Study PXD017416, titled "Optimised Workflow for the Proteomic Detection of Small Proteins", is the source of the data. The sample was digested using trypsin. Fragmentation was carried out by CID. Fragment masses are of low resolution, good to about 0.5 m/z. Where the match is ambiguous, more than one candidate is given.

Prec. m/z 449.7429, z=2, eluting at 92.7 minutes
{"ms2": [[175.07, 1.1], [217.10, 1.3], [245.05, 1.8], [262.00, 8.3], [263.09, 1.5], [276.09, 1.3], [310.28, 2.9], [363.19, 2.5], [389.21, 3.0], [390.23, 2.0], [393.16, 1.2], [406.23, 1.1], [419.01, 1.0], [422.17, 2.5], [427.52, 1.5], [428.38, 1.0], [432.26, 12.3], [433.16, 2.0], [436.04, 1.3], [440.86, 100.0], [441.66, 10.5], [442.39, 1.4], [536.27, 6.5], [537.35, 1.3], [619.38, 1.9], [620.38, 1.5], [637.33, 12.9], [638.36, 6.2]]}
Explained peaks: 389.21 is y3+, 536.27 is y4+, 637.33 is y5+, 262.00 is b2+, 363.19 is b3+, 310.28 is y5-H2O++, 440.86 is p-H2O++, 537.35 is y4+ M+1, 638.36 is y5+ M+1
Top hit: FNTFTLR
Reliability: 95%
Close rivals: none
Modifications: none | Chemical formula: C42H63N11O11 | Mass error: +0.4 ppm | Intensity explained: 75% | Termini: one end was not made by the enzyme | Order not shown by the fragments: F1-N2, T5-R7